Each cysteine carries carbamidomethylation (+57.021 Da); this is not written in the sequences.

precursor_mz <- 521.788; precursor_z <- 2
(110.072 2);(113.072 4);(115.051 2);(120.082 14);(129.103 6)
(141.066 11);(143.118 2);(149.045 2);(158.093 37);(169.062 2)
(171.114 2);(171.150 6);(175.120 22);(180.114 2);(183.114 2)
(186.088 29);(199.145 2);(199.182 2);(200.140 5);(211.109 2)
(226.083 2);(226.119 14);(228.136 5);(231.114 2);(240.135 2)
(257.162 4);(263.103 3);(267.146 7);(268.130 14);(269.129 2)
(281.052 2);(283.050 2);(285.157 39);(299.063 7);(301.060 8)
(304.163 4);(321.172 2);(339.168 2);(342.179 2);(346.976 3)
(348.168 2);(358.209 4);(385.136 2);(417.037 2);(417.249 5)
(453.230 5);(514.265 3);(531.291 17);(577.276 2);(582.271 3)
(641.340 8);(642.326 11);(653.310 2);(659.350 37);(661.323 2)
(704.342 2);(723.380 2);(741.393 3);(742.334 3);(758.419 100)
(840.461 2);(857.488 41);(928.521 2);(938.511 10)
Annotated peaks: 758.419 (y6), 857.488 (y7), 285.157 (b3), 659.350 (y5), 158.093 (a2), 186.088 (b2), 175.120 (y1), 531.291 (y4), 268.130 (b3-NH3), 642.326 (y5-NH3), 641.340 (y5-H2O), 267.146 (b3-H2O), 171.150 (VV-CO internal), 200.140 (VQ-CO internal), 417.249 (y3), 228.136 (VQ internal), 304.163 (y2), 257.162 (a3), 741.393 (y6-NH3), 514.265 (y4-NH3), 342.179 (VQN internal), 840.461 (y7-NH3), 143.118 (AV-CO internal), 321.172 (y5-H2O++), 199.145 (VV internal), 171.114 (AV internal), 169.062 (b2-NH3), 928.521 (y8)
Top hit: NAVVQNLER, probability 0.99
PTMs: none | Chemical formula: C43H75N15O15 | Theoretical neutral mass: 1041.5567 Da | Bond coverage: 8 of 8 | Protein's organism: Homo sapiens

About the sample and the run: The sample was obtained from Homo sapiens. The method of fragmentation was HCD.